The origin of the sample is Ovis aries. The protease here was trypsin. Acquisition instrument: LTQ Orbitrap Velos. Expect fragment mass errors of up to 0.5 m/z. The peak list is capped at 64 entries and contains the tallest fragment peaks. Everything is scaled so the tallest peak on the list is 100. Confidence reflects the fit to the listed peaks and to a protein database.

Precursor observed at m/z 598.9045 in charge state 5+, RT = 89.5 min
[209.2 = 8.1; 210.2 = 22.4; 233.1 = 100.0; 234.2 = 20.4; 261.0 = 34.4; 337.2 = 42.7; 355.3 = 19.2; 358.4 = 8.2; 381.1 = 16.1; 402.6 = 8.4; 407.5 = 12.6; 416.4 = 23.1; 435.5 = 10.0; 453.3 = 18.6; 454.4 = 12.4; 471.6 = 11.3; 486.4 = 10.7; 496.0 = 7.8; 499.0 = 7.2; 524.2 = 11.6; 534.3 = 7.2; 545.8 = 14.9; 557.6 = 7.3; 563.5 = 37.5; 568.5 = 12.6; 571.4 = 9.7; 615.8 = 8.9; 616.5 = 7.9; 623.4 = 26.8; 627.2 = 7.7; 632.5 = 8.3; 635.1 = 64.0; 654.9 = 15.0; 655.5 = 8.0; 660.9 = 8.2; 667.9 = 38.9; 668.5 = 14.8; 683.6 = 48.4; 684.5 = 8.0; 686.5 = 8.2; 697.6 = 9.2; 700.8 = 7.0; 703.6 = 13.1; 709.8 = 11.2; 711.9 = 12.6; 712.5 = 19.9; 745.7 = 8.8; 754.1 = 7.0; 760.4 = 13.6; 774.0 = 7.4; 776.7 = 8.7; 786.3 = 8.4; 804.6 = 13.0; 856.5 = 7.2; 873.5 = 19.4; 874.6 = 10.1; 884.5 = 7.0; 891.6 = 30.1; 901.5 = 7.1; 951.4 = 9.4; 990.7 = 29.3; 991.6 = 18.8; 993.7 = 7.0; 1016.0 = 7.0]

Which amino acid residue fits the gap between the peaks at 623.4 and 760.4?
It works out to 137.0, which fits histidine (H) (residue mass 137.1).

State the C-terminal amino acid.
Lysine [K].

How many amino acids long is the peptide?
A total of 26 residues.

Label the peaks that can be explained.
233.1 = a2; 261.0 = b2; 407.5 = y3; 416.4 = y7++; 496.0 = b9++; 623.4 = y5; 635.1 = y16+++; 667.9 = y17+++; 700.8 = y18+++; 760.4 = y6; 804.6 = b7; 873.5 = b8-H2O; 874.6 = b8-H2O isotope; 891.6 = b8; 990.7 = b9; 991.6 = b9 isotope; 1016.0 = b18++

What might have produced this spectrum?
1. FINDKDASVVGFFKDLFSEAHSEFLK (very strong, 99%)

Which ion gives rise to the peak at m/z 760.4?
For m/z 760.4, the assignment is y6: the last 6 residues (HSEFLK), charge 1+.

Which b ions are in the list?
b2, b7, b8, b9 and b18.